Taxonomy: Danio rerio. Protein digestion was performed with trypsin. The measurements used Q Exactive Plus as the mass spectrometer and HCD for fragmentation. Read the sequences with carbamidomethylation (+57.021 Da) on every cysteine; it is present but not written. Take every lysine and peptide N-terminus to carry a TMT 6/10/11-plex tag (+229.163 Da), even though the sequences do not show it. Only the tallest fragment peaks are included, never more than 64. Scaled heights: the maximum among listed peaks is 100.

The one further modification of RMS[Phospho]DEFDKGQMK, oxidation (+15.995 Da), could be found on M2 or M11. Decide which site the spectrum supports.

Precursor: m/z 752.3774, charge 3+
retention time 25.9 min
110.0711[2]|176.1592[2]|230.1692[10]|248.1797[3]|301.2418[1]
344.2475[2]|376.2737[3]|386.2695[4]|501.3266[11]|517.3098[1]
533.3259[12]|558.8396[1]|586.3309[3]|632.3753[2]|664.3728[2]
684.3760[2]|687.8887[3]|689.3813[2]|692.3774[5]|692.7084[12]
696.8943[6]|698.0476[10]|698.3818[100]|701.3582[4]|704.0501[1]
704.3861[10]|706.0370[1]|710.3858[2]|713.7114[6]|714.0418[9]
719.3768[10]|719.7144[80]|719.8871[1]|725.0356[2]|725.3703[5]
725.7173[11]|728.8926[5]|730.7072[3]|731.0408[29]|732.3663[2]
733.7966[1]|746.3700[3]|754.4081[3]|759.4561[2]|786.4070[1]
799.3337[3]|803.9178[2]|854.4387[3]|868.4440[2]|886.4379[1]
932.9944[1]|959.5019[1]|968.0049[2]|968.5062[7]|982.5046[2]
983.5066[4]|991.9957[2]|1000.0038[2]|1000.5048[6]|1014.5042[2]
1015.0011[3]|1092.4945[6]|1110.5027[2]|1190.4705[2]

The site is M11, and the peptide is written RMS[Phospho]DEFDKGQM[Oxidation]K. With the modification on M11 there is a fit to y5^2 at 533.3259, y8^2 at 728.8926 and b4 at 799.3337; with it on M2 there is not.

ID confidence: 99%
Matched peaks: 376.27 [y1 +K], 533.33 [y5^2], 664.37 [y7^2 +FD], 728.89 [y8^2 +E], 786.41 [y9^2 +D], 386.27 [b1 +R], 517.31 [b2 +M], 799.33 [b4 +S[Phospho]D], 1190.47 [b7 +EFD], 501.33 [y5-64^2], 632.38 [y7-64^2], 696.89 [y8-64^2], 719.89 [y8-18^2], 754.41 [y9-64^2], 886.44 [y11-98^2], 586.33 [b3-98], 701.36 [b4-98], 1092.49 [b7-98], 719.71 [precursor-98^3], 731.04 [precursor-64^3], 746.37 [precursor-18^3], 230.17 [intact tag]